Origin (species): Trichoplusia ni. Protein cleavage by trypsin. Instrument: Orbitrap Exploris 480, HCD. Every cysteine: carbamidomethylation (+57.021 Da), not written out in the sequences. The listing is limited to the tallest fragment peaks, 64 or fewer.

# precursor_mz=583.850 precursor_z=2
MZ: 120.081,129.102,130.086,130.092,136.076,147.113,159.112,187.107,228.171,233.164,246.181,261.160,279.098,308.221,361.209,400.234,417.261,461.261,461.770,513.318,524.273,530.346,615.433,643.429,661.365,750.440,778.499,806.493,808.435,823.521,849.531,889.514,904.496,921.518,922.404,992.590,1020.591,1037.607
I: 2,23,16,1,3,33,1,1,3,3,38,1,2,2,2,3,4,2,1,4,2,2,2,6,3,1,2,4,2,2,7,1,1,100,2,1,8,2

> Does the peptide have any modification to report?
No, nothing to report.

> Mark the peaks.
120.08 [immonium F]; 129.10 [y1-H2O]; 130.09 [y1-NH3]; 136.08 [immonium Y]; 147.11 [y1]; 228.17 [y2-H2O]; 233.16 [a2]; 246.18 [y2]; 261.16 [b2]; 279.10 [int. YD]; 361.21 [y3]; 400.23 [b3-NH3]; 417.26 [b3]; 461.26 [b7 2+]; 513.32 [b4-NH3]; 524.27 [y4]; 530.35 [b4]; 615.43 [a5]; 643.43 [b5]; 750.44 [y6]; 778.50 [a6]; 806.49 [b6]; 889.51 [y7-NH3]; 904.50 [b7-NH3]; 921.52 [b7]; 992.59 [a8]; 1020.59 [b8]

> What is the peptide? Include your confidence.
LFRLIYDVK
Confidence: 0.99